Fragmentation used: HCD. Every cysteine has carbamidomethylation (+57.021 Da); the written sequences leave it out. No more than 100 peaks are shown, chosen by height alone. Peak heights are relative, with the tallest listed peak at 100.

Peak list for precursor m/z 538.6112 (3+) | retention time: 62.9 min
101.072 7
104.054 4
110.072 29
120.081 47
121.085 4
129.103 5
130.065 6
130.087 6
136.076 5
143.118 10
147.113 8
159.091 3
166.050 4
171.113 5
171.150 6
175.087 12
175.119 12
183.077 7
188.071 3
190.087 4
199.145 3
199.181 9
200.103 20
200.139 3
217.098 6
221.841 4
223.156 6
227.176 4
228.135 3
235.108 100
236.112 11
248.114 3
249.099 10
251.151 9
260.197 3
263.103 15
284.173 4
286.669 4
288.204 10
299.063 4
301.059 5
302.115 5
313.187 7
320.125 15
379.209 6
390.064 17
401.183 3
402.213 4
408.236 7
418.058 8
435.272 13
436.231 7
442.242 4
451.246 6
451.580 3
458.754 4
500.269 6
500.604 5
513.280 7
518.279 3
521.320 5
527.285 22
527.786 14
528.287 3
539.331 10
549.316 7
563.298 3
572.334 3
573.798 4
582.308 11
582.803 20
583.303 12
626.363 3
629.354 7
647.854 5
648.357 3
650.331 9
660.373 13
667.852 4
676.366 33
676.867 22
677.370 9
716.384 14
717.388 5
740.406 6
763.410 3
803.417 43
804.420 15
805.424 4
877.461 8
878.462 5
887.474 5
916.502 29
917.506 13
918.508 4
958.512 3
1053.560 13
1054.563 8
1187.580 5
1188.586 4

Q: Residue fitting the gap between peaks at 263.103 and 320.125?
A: Observed difference: 57.022. Matching residue: glycine (G). Residue mass: 57.021.

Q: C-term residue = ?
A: The residue is arginine (R).

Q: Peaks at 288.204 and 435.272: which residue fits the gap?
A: Delta = 147.068; match: phenylalanine (F) (residue mass 147.068).

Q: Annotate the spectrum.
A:
| m/z | ion |
|---|---|
| 101.072 | Q immonium |
| 110.072 | H immonium |
| 120.081 | F immonium |
| 121.085 | F immonium+i |
| 143.118 | int GL-28 |
| 171.113 | int GL |
| 175.119 | y1 |
| 223.156 | int HL-28 |
| 235.108 | a2 |
| 236.112 | a2+i |
| 251.151 | int HL |
| 263.103 | b2 |
| 286.669 | y4^2 |
| 288.204 | y2 |
| 302.115 | b3-18 |
| 320.125 | b3 |
| 379.209 | int LQH |
| 402.213 | y7^2 |
| 435.272 | y3 |
| 436.231 | int GLQH |
| 451.246 | y12^3 |
| 451.580 | y12^3+i |
| 458.754 | y8^2 |
| 500.269 | y13^3 |
| 500.604 | y13^3+i |
| 518.279 | y9-18^2 |
| 527.285 | y9^2 |
| 527.786 | y9^2+i |
| 528.287 | y9^2+2i |
| 572.334 | y4 |
| 582.308 | y10-18^2 |
| 582.803 | y10-17^2 |
| 583.303 | y10-17^2+i |
| 629.354 | y5 |
| 647.854 | y11^2 |
| 648.357 | y11^2+i |
| 667.852 | y12-17^2 |
| 676.366 | y12^2 |
| 676.867 | y12^2+i |
| 677.370 | y12^2+2i |
| 716.384 | y6 |
| 717.388 | y6+i |
| 803.417 | y7 |
| 804.420 | y7+i |
| 805.424 | y7+2i |
| 916.502 | y8 |
| 917.506 | y8+i |
| 918.508 | y8+2i |
| 1053.560 | y9 |
| 1054.563 | y9+i |

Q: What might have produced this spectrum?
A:
1. N(+0.98)FGLQHLSSGHFLR (confidence 99%)
Apparently also in the isolation window: AQIINDAFNLASAHK, charge 3, m/z 538.29; its peaks: y1 147.113, b2 200.103, y2 284.173, b3 313.187, y4 442.242, y5 513.280, y6 626.363, y7 740.406, y8 887.474, y9 958.512, y11 1187.580